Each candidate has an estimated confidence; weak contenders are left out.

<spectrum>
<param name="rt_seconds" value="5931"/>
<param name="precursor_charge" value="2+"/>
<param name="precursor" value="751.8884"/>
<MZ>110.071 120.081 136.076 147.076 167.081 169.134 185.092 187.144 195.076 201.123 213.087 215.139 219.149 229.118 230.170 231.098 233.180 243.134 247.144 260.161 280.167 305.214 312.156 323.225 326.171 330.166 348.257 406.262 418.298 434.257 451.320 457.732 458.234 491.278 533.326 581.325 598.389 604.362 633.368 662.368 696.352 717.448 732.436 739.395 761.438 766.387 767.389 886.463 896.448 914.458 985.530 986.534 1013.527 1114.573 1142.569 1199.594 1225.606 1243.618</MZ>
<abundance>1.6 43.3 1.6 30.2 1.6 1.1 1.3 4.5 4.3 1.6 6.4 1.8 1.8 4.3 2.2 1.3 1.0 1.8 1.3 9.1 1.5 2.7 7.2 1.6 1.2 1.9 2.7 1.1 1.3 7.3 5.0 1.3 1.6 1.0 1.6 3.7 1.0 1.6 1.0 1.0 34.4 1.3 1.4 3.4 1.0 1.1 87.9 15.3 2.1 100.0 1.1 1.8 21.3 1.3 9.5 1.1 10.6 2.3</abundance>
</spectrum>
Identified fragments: 120.081 Imm-F | 147.076 y1 | 187.144 internal TL-CO | 201.123 internal VE-CO | 213.087 internal ET-H2O | 215.139 internal TL | 219.149 internal FV-CO | 229.118 internal VE | 231.098 internal ET | 243.134 y2-NH3 | 247.144 internal FV | 260.161 y2 | 305.214 cleaved tag | 312.156 internal VET-H2O | 330.166 internal VET | 406.262 a1 | 434.257 b1 | 581.325 b2 | 696.352 b3 | 739.395 a4 | 767.389 b4 | 886.463 a5 | 896.448 b5-H2O | 914.458 b5 | 985.530 a6 | 1013.527 b6 | 1114.573 a7 | 1142.569 b7 | 1225.606 b8-H2O | 1243.618 b8
Best match: [+304.2071]-EFDAFVETLQ, 99%
Modifications: a TMTpro tag on the N-terminus
Elemental formula: C63[13C]7H104N12[15N]2O22
Monoisotopic mass: 1501.7625 Da
Backbone bonds with an ion: 9 of 9
Source protein: Autophagy-related protein 13 (Atg13, A0A8I5Y5V4)
Taxon: Rattus norvegicus
Observed mass: 1501.762 Da

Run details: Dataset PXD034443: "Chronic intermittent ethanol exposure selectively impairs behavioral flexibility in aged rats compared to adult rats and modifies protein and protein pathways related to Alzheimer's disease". Species of origin: Rattus norvegicus. The sample: material: hippocampus; time: young adult (8 weeks old at start); tmt mix: ethanol gavage and water gavage rats; fraction: 17. The proteins underwent trypsin digestion. Source instrument: Q Exactive HF.